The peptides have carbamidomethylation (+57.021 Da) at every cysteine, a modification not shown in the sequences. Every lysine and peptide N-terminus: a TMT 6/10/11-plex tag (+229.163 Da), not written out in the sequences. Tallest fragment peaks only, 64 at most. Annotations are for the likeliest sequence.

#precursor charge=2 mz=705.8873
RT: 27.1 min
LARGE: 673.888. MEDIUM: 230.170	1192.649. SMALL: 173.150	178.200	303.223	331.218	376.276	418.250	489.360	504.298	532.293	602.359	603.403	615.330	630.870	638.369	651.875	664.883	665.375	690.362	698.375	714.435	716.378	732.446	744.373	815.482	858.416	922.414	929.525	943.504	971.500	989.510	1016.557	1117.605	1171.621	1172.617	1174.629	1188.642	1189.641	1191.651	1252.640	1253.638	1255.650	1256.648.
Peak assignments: {"y(1)": 376.276, "y(2)": 489.360, "y(3)": 603.403, "y(4)": 732.446, "b(1)": 331.218, "b(2)": 418.250, "b(3)": 532.293, "b(6)": 922.414, "y(4)-H2O": 714.435, "y(5)-CH4SO": 815.482, "y(6)-CH4SO": 929.525, "y(7)-CH4SO": 1016.557, "b(4)-CH4SO": 615.330, "b(5)-CH4SO": 744.373, "b(6)-CH4SO": 858.416, "b(7)-CH4SO": 971.500, "a(1)": 303.223, "a(3)": 504.298, "precursor-CH4SO++": 673.888, "intact tag": 230.170}
Candidates, best first:
1. TSNM[Oxidation]ENIK: 90%
Modified residues: oxidation on M4; Monoisotopic mass: 1409.7590 Da; Mass error: +0.7 ppm; From protein: Histamine N-methyltransferase (Hnmt, Q91VF2); Protein's organism: Mus musculus; Precursor neutral mass: 1409.760 Da

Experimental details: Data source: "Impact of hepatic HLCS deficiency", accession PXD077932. Sampled organism(s): Mus musculus. Digestion was done with trypsin. Acquisition: HCD on Orbitrap Fusion Lumos.